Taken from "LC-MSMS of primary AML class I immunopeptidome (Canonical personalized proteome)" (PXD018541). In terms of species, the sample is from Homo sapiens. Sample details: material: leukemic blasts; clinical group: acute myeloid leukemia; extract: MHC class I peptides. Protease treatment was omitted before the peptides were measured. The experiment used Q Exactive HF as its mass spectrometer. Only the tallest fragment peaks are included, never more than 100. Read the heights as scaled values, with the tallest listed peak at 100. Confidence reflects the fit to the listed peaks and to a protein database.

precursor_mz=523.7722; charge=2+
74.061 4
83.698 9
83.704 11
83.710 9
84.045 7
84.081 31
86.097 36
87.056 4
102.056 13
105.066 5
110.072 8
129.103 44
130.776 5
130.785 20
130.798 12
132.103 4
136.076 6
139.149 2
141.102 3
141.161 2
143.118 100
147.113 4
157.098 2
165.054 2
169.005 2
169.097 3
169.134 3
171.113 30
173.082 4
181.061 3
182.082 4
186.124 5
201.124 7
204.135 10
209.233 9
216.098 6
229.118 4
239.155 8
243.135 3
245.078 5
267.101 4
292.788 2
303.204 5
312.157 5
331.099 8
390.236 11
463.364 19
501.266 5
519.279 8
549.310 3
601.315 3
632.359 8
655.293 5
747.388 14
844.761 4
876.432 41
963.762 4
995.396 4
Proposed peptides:
- AVEDLESVGK: confident, 99%
PTMs: none
Chemical formula: C44H75N11O18
Share of listed intensity explained: 65%
Bond coverage: 8 of 9
From protein: Dermcidin (DCD, P81605)
Species: Homo sapiens
Fragment matches:
ion	m/z
immonium E-H2O	84.045
immonium K-NH3	84.081
immonium L/I	86.097
immonium E	102.056
y1-H2O	129.103
a2	143.118
y1	147.113
internal-VG	157.098
b2	171.113
y2-H2O	186.124
internal-VE-CO	201.124
y2	204.135
internal-VE	229.118
internal-LE	243.135
internal-ED	245.078
y3	303.204
y4	390.236
y5-H2O	501.266
y5	519.279
y6	632.359
y7	747.388
y8	876.432